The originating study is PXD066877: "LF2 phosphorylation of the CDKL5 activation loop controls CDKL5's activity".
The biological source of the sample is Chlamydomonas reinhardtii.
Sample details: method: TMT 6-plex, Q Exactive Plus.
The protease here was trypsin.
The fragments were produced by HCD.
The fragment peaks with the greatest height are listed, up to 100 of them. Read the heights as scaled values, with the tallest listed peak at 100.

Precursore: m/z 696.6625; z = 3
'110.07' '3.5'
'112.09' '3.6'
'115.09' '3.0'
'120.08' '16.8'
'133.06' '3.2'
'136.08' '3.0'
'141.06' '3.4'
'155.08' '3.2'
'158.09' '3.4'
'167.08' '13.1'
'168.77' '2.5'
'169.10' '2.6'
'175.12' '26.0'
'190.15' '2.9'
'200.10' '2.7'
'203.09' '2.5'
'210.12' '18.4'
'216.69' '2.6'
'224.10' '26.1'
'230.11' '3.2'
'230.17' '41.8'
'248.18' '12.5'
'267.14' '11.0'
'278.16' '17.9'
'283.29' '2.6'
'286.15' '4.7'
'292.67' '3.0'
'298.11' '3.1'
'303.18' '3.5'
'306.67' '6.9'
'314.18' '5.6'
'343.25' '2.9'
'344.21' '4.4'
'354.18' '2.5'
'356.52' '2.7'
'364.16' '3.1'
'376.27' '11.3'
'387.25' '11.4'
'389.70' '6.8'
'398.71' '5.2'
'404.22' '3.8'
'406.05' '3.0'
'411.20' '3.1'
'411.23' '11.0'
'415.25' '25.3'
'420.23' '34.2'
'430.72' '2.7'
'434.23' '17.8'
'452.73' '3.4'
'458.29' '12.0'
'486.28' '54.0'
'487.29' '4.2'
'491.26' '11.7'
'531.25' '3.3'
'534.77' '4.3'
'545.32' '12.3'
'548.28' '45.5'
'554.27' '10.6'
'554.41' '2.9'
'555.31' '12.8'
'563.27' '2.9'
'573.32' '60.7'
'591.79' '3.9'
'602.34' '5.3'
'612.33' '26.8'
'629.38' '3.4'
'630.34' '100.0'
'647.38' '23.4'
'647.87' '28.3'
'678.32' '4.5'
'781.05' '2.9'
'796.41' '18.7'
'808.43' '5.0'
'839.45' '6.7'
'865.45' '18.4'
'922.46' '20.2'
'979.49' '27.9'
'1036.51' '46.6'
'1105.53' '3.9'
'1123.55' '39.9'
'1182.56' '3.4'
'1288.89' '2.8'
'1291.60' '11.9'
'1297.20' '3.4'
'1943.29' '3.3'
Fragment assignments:
- 175.12: y1 +R
- 303.18: y2 +Q
- 404.22: y3 +T
- 491.26: y4 +S
- 548.28: y5 +G
- 808.43: y7 +LF
- 865.45: y8 +G
- 922.46: y9 +G
- 979.49: y10 +G
- 1036.51: y11 +G
- 1123.55: y12 +S
- 344.21: b2 +(+229.16)-GG
- 415.25: b3 +A
- 486.28: b4 +A
- 573.32: b5 +S
- 630.34: b6 +G
- 158.09: y1-17
- 286.15: y2-17
- 531.25: y5-17
- 678.32: y6-17
- 1105.53: y12-18
- 555.31: b5-18
- 612.33: b6-18
- 796.41: b8-98
- 1182.56: b14-98
- 387.25: a3
- 458.29: a4
- 545.32: a5
- 602.34: a6
- 155.08: int GP
- 200.10: int GAA
- 230.11: int TQ
- 112.09: R-17 immonium
- 120.08: F immonium
- 230.17: tag ion
Peptide call: (+229.16)-GGAASGPS(+79.97)ASGGGGLFGSTQR (confident, 98%)
Formula: C80[13C]4H136N26[15N]O33P | Calculated monoisotopic mass: 2086.9636 Da | Mass error: +1.0 ppm | Share of listed intensity explained: 65% | Bonds covered: 16 of 20 | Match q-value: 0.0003 | Taxon: Chlamydomonas reinhardtii | Order not fixed by the main ion series: G1-G2, P7-A9, L15-F16